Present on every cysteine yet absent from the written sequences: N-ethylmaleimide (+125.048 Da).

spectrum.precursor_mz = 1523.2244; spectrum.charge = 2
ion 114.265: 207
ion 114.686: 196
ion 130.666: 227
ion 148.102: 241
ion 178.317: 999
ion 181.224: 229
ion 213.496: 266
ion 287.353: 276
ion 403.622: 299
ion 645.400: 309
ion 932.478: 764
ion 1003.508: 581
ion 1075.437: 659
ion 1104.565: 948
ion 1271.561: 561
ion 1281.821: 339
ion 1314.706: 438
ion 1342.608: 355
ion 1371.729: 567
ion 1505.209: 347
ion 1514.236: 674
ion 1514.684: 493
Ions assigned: 932.478: y9; 1003.508: y10 +A; 1104.565: y11 +T; 1314.706: y13 +PI; 1371.729: y14 +G; 1075.437: b11; 1271.561: b13 +PV; 1342.608: b14 +A; 1514.236: p-H2O^2
Rank 1: APSSTSSASACPVASSSAGPITAGTQATQQAK
Probability correct: 90%
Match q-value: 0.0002

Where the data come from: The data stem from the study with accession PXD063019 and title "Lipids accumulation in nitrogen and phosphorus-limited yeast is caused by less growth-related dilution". Species in the dataset: Yarrowia lipolytica and Rhodotorula toruloides. Protease used: trypsin. Fragmentation was carried out by HCD.